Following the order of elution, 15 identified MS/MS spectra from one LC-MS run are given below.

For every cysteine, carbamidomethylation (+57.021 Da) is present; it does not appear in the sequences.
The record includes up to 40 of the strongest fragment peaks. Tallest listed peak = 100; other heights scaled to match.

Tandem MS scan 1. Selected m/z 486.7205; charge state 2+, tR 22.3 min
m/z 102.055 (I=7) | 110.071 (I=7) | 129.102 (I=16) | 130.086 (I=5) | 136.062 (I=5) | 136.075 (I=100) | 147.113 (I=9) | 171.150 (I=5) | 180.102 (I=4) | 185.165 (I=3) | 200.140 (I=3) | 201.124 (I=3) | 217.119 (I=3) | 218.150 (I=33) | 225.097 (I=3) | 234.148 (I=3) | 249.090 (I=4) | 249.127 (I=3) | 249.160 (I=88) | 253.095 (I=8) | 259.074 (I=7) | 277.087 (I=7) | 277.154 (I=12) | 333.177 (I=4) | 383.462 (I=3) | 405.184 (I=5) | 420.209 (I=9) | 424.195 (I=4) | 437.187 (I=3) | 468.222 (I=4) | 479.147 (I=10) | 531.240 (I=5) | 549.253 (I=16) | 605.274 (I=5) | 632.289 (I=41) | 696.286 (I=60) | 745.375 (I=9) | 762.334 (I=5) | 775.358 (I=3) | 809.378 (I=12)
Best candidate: YIM(+15.99)ESDAK (confidence 99%)
Annotated peaks: imm. E at 102.055; y1-H2O at 129.102; y1-NH3 at 130.086; imm. Y at 136.075; y1 at 147.113; y2-H2O at 200.140; y2-NH3 at 201.124; y2 at 218.150; int(M(+15.99)E-CO) at 249.090; a2 at 249.160; int(M(+15.99)E-H2O) at 259.074; int(M(+15.99)E) at 277.087; b2 at 277.154; y3 at 333.177; y7 2+ at 405.184; y4 at 420.209; b3 at 424.195; int(M(+15.99)ESD) at 479.147; y5-H2O at 531.240; y5 at 549.253; y6-CH4SO at 632.289; y6 at 696.286; y7-CH4SO at 745.375; b7-CH4SO at 762.334; y7 at 809.378

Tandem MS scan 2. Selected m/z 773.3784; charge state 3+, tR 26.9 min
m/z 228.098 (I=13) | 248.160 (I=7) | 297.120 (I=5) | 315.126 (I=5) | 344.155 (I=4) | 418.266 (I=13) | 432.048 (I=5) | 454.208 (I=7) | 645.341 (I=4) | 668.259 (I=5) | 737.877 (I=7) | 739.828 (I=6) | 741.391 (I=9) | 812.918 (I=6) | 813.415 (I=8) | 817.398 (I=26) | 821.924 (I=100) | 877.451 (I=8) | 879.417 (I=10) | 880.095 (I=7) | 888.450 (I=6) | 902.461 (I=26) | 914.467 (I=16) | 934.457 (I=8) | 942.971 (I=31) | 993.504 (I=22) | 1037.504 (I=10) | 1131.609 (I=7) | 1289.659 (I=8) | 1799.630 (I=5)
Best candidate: GTSSTGGQPAGQGTTKPTGNDTGLK (confidence 90%)
Annotated peaks: b3-H2O at 228.098; b4-H2O at 315.126; int(TGGQ) at 344.155; y4 at 418.266; y13 2+ at 645.341; y15 2+ at 737.877; y17-H2O 2+ at 812.918; y17-NH3 2+ at 813.415; y17 2+ at 821.924; y18-NH3 2+ at 877.451; y9 at 902.461; y19 2+ at 914.467; y20-NH3 2+ at 934.457; y20 2+ at 942.971; y21 2+ at 993.504; y11 at 1131.609; y13 at 1289.659

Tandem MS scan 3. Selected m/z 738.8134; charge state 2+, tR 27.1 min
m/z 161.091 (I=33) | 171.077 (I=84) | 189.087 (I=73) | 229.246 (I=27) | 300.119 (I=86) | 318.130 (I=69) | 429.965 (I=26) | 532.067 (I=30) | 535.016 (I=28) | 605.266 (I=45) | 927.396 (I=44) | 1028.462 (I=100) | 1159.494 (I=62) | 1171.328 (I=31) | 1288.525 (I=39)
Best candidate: STEMTNAHHSSQF (confidence 90%)
Annotated peaks: a2 at 161.091; b2-H2O at 171.077; b2 at 189.087; b3-H2O at 300.119; b3 at 318.130; y5 at 605.266; y8 at 927.396; y9 at 1028.462; y10 at 1159.494; y11 at 1288.525

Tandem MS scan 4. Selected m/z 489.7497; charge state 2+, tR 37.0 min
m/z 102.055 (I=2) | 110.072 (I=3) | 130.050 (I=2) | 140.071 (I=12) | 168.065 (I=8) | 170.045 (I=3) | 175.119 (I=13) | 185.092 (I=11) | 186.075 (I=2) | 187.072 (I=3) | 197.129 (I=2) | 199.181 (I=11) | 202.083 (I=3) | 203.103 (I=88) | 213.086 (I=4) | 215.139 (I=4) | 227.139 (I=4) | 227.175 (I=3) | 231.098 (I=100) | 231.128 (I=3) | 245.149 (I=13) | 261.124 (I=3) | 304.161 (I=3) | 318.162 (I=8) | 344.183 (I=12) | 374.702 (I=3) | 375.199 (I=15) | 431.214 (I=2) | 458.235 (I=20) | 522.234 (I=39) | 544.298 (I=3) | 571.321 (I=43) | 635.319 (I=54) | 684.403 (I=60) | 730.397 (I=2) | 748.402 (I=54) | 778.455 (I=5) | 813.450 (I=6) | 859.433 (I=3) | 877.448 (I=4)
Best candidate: TEIIM(+15.99)AER (confidence 99%)
Annotated peaks: imm. E at 102.055; y1 at 175.119; int(II-CO) at 199.181; a2 at 203.103; b2-H2O at 213.086; int(II) at 227.175; b2 at 231.098; int(IM(+15.99)) at 261.124; y2 at 304.161; y5 2+ at 318.162; b3 at 344.183; y6 2+ at 374.702; y3 at 375.199; y4-CH4SO at 458.235; y4 at 522.234; y5-CH4SO at 571.321; y5 at 635.319; y6-CH4SO at 684.403; y6-H2O at 730.397; y6 at 748.402; y7-CH4SO at 813.450; y7-H2O at 859.433; y7 at 877.448

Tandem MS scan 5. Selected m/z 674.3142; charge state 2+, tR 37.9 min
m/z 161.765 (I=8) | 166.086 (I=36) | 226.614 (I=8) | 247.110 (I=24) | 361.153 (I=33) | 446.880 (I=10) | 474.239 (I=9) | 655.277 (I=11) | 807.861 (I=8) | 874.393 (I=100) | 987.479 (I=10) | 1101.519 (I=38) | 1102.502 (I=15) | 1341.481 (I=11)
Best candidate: VM(+15.99)NLPNEEETR (confidence 90%)
Annotated peaks: b2 at 247.110; b3 at 361.153; b4 at 474.239; y7 at 874.393; y8 at 987.479; y9 at 1101.519

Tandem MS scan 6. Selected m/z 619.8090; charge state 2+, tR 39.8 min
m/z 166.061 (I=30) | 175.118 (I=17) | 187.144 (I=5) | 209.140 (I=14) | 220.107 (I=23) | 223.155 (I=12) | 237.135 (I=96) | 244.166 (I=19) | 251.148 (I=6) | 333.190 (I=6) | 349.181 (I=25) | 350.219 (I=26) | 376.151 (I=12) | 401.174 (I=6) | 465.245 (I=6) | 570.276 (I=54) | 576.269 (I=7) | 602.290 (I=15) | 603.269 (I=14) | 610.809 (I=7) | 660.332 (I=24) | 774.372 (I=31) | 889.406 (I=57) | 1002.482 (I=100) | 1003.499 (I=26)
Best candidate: VHIDNPVDSSR (confidence 99%)
Annotated peaks: y1 at 175.118; a2 at 209.140; int(HI-CO) at 223.155; b2 at 237.135; int(HI) at 251.148; y3 at 349.181; b3 at 350.219; b4 at 465.245; y10 2+ at 570.276; prec-H2O 2+ at 610.809; y6 at 660.332; y7 at 774.372; y8 at 889.406; y9 at 1002.482

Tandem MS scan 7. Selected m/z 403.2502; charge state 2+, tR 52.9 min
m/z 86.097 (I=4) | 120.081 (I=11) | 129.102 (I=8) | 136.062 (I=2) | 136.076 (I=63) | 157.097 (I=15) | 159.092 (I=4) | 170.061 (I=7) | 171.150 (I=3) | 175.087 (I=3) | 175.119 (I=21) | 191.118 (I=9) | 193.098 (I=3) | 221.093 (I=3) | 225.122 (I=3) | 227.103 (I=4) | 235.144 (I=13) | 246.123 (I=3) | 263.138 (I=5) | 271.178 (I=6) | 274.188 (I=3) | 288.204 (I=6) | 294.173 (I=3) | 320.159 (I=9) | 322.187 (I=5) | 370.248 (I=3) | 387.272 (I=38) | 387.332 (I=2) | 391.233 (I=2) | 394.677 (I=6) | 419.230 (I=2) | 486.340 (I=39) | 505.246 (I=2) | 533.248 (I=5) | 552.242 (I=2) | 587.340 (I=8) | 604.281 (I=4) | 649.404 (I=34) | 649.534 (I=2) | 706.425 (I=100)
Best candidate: VGYVVIR (confidence 99%)
Annotated peaks: imm. L/I at 86.097; a2 at 129.102; imm. Y at 136.076; b2 at 157.097; y1 at 175.119; int(GY-CO) at 193.098; int(GY) at 221.093; int(YV-CO) at 235.144; int(YV) at 263.138; y2-NH3 at 271.178; y2 at 288.204; b3 at 320.159; y3-NH3 at 370.248; y3 at 387.272; a4 at 391.233; b4 at 419.230; y4 at 486.340; y5 at 649.404; y6 at 706.425

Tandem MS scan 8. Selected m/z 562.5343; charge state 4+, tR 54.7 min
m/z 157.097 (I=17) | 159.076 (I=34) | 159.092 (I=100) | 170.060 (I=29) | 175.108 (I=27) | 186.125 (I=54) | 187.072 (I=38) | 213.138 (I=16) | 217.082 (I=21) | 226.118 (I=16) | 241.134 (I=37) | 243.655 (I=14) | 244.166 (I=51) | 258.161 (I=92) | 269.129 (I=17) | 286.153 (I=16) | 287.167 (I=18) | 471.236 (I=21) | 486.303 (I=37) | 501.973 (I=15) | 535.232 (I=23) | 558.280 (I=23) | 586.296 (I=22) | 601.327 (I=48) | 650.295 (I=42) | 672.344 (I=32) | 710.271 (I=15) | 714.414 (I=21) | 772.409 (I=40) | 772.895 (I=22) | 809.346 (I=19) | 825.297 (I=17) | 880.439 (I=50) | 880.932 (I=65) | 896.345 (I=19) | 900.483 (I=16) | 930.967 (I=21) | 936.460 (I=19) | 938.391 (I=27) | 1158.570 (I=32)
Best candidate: WVTTSESIGKEEADIDNKPK (confidence 99%)
Annotated peaks: int(AD-CO) at 159.076; imm. W at 159.092; int(GK) at 186.125; int(AD) at 187.072; int(SE) at 217.082; y4 2+ at 243.655; y2 at 244.166; a2 at 258.161; b2 at 286.153; y4 at 486.303; y15 3+ at 558.280; y5 at 601.327; y12 2+ at 672.344; y6 at 714.414; y14 2+ at 772.409; y16 2+ at 880.439; y8 at 900.483; y17 2+ at 930.967; y10 at 1158.570

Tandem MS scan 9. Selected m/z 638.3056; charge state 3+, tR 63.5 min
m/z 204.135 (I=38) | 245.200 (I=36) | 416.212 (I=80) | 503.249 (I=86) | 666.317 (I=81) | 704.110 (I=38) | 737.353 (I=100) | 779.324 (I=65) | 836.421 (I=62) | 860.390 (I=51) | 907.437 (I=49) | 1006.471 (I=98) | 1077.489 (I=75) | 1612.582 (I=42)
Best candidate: (-17.03)-QELSHGGSVQAVAYSPDGK (confidence 90%)
Annotated peaks: y2 at 204.135; y4 at 416.212; y5 at 503.249; y6 at 666.317; y7 at 737.353; b8 at 779.324; y8 at 836.421; b9-H2O at 860.390; y9 at 907.437; b10 at 1006.471; b11 at 1077.489

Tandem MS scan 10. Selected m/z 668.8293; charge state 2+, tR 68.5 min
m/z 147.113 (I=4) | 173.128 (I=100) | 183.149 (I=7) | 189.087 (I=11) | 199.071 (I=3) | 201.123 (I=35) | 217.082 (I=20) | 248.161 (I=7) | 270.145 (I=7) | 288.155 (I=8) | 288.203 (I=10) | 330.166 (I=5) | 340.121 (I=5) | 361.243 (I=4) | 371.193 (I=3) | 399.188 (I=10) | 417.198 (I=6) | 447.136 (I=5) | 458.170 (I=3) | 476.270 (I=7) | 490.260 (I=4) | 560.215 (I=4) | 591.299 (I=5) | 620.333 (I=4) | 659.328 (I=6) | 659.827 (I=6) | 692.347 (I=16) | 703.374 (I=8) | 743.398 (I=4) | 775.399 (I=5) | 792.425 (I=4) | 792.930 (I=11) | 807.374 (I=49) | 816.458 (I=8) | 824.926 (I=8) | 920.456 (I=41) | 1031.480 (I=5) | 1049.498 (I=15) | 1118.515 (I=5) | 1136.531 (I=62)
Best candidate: SLSEIDTDDLTK (confidence 99%)
Annotated peaks: y1 at 147.113; a2 at 173.128; int(SE-CO) at 189.087; int(SE-H2O) at 199.071; b2 at 201.123; int(SE) at 217.082; y2 at 248.161; b3-H2O at 270.145; b3 at 288.155; int(LSE) at 330.166; y3 at 361.243; b4-H2O at 399.188; b4 at 417.198; int(DTDD) at 447.136; y4 at 476.270; y5 at 591.299; prec-H2O 2+ at 659.827; y6 at 692.347; y7 at 807.374; y8 at 920.456; y9-H2O at 1031.480; y9 at 1049.498; y10-H2O at 1118.515; y10 at 1136.531

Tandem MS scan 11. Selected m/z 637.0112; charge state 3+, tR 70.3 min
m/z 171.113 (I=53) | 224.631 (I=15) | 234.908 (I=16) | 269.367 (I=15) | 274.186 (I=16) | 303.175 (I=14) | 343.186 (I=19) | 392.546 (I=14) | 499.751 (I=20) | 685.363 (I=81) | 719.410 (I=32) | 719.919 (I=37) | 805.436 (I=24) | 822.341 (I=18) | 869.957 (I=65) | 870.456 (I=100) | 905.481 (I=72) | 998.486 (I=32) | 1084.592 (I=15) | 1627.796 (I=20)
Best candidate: VAEGDLRQEILPNAEVR (confidence 90%)
Annotated peaks: b2 at 171.113; y2 at 274.186; y6 2+ at 343.186; b9 2+ at 499.751; y6 at 685.363; y12 2+ at 719.410; y12 2+ isotope at 719.919; y14 2+ at 805.436; y15 2+ at 869.957; y15 2+ isotope at 870.456; y16 2+ at 905.481; b9 at 998.486

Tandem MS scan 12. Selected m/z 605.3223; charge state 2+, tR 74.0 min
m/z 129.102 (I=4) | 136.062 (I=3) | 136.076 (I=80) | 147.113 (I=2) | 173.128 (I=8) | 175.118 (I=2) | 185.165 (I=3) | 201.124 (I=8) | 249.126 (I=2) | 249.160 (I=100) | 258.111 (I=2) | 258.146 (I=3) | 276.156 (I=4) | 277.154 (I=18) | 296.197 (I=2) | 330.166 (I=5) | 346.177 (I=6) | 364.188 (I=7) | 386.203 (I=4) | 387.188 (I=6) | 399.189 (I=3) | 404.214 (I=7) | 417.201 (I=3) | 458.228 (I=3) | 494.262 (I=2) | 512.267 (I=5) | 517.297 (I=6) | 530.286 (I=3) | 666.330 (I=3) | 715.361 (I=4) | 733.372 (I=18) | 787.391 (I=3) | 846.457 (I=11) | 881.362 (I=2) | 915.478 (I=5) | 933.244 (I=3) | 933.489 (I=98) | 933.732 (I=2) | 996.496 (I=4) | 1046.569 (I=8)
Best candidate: YISLESLQEK (confidence 99%)
Annotated peaks: y1-H2O at 129.102; imm. Y at 136.076; y1 at 147.113; int(IS-CO) at 173.128; int(IS) at 201.124; a2 at 249.160; y2-H2O at 258.146; y2 at 276.156; b2 at 277.154; int(SLE) at 330.166; b3-H2O at 346.177; b3 at 364.188; y3-H2O at 386.203; y3-NH3 at 387.188; y3 at 404.214; int(SLES) at 417.201; int(ESLQ) at 458.228; y4 at 517.297; y6-H2O at 715.361; y6 at 733.372; y7 at 846.457; y8-H2O at 915.478; y8 at 933.489; y9 at 1046.569

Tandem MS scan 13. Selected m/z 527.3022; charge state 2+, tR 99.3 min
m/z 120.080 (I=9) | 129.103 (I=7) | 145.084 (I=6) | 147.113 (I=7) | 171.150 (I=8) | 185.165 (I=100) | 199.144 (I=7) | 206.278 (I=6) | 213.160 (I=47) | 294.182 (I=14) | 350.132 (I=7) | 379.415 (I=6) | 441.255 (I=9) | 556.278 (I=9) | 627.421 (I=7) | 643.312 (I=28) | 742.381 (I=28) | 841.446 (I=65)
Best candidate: VIVVSDFFK (confidence 99%)
Annotated peaks: imm. F at 120.080; y1-H2O at 129.103; y1 at 147.113; int(VV-CO) at 171.150; a2 at 185.165; int(VV) at 199.144; b2 at 213.160; y2 at 294.182; y3 at 441.255; y4 at 556.278; y5 at 643.312; y6 at 742.381; y7 at 841.446

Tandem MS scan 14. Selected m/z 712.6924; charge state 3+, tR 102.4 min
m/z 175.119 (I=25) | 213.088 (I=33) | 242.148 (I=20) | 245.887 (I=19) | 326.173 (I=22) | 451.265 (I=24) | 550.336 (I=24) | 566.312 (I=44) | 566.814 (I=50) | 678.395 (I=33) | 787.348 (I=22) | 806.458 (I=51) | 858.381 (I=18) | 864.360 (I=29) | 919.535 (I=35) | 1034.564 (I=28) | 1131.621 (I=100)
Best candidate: LQTEEADAFPDLQQVYIR (confidence 99%)
Annotated peaks: y1 at 175.119; int(PD) at 213.088; b2 at 242.148; b3-NH3 at 326.173; y3 at 451.265; y4 at 550.336; y9 2+ at 566.312; y9 2+ isotope at 566.814; y5 at 678.395; b7 at 787.348; y6 at 806.458; b8 at 858.381; y7 at 919.535; y8 at 1034.564; y9 at 1131.621

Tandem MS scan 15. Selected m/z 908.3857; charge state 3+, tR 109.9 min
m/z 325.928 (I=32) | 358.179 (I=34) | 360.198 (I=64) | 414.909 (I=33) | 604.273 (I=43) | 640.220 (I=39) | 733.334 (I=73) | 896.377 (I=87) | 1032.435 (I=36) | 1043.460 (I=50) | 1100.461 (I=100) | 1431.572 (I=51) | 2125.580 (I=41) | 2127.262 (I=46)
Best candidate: TDNADSAPIM(+15.99)LFDSEGFYEEDGQR (confidence 90%)
Annotated peaks: int(PIM(+15.99)) at 358.179; y3 at 360.198; y5 at 604.273; y7 at 896.377; b10 at 1032.435; y8 at 1043.460; y9 at 1100.461; y12 at 1431.572

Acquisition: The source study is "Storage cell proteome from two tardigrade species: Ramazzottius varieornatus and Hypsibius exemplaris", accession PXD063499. Organisms in this study: Ramazzottius varieornatus and Hypsibius exemplaris. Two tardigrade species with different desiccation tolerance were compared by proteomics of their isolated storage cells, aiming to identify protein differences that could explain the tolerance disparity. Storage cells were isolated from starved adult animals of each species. Sample details: material: storage cells; treatment: starved 48 h. Peptides were produced with trypsin as the protease. The fragmentation method was HCD, and the measurements were made on Orbitrap Exploris 480.